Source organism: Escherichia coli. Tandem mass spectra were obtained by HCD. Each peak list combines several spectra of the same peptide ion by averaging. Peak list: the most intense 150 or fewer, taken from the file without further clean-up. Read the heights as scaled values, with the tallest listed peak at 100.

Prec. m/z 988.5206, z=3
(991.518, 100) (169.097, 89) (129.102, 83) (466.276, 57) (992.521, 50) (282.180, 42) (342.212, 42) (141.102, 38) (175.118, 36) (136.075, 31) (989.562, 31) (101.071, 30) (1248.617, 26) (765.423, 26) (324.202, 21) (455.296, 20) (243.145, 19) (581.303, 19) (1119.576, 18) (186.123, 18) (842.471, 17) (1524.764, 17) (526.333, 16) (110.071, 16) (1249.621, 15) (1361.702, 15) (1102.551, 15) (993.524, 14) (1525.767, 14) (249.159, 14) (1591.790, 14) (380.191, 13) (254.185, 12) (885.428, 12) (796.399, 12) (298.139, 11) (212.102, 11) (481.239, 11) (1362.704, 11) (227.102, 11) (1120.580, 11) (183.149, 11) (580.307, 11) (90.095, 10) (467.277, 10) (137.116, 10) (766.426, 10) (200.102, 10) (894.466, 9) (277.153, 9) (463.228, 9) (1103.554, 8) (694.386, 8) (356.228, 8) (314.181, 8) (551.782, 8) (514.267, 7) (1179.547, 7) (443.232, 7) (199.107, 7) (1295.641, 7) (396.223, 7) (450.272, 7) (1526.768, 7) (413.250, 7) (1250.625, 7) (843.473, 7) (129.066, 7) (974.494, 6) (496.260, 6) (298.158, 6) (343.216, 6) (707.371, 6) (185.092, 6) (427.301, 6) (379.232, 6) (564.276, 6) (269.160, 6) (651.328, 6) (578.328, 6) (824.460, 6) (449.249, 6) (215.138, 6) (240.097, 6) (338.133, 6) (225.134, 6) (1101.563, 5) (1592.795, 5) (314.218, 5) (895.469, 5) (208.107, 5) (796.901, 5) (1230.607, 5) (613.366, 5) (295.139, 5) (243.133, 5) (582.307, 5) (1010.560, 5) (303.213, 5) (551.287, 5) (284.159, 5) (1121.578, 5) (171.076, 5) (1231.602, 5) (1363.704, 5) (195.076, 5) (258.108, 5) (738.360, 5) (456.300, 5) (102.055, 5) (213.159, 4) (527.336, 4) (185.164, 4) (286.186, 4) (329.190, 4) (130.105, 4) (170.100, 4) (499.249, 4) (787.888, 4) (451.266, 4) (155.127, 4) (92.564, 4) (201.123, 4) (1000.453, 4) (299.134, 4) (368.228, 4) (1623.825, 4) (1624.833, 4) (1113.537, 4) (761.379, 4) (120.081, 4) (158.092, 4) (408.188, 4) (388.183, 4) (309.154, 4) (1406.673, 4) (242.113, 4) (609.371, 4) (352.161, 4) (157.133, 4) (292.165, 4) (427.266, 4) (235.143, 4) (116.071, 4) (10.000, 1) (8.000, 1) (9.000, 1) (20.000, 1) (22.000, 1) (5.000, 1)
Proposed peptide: GGKVIASTQPAQTTVYLEQPEAIDYKR
Match confidence: 99%
Could also be: none close
Mods: none | Calculated monoisotopic mass: 2962.5400 Da | Matched intensity: 67% | Backbone bonds with an ion: 20 of 26 | Protein: Cytosine deaminase (codA, P25524) | Protein positions: 401-427 | Taxon: Escherichia coli | Residues the ladder does not order: G1-K3, T8-Q9, P10-A11, Q12-T14
Ion assignments: 175.12 is y1, 303.21 is y2, 466.28 is y3, 581.30 is y4, 694.39 is y5, 765.42 is y6, 894.47 is y7, 991.52 is y8, 496.26 is y8^2, 1119.58 is y9, 1248.62 is y10, 1361.70 is y11, 1524.76 is y12, 1623.83 is y13, 243.15 is b3, 342.21 is b4, 455.30 is b5, 526.33 is b6, 613.37 is b7, 842.47 is b9, 1010.56 is b11, 158.09 is y1-17, 286.19 is y2-17, 449.25 is y3-17, 564.28 is y4-17, 974.49 is y8-17, 1101.56 is y9-18, 1102.55 is y9-17, 551.29 is y9-18^2, 551.78 is y9-17^2, 1230.61 is y10-18, 225.13 is b3-18, 324.20 is b4-18, 824.46 is b9-18, 314.22 is a4, 427.30 is a5, 141.10 is internal PA-28, 169.10 is internal PA, 185.16 is internal VI-28, 186.12 is internal GK, 199.11 is internal PE-28, 200.10 is internal AQ, 201.12 is internal TV, 213.16 is internal VI, 215.14 is internal LE-28, 227.10 is internal PE, 240.10 is internal EQ-18, 243.13 is internal LE, 249.16 is internal YL-28, 258.11 is internal EQ, 277.15 is internal YL, 292.17 is internal YK, 298.14 is internal PEA, 388.18 is internal ASTQ, 499.25 is internal PAQTT, 101.07 is Imm-Q, 102.06 is Imm-E, 136.08 is Imm-Y, 170.10 is internal PA iso1, 343.22 is b4 iso1, 456.30 is b5 iso1, 467.28 is y3 iso1, 527.34 is b6 iso1, 582.31 is y4 iso1, 766.43 is y6 iso1, 843.47 is b9 iso1, 895.47 is y7 iso1, 992.52 is y8 iso1, 993.52 is y8 iso2, 1103.55 is y9-17 iso1, 1120.58 is y9 iso1, 1121.58 is y9 iso2, 1231.60 is y10-18 iso1, 1249.62 is y10 iso1, 1250.63 is y10 iso2, 1362.70 is y11 iso1, 1363.70 is y11 iso2, 1525.77 is y12 iso1, 1526.77 is y12 iso2, 1624.83 is y13 iso1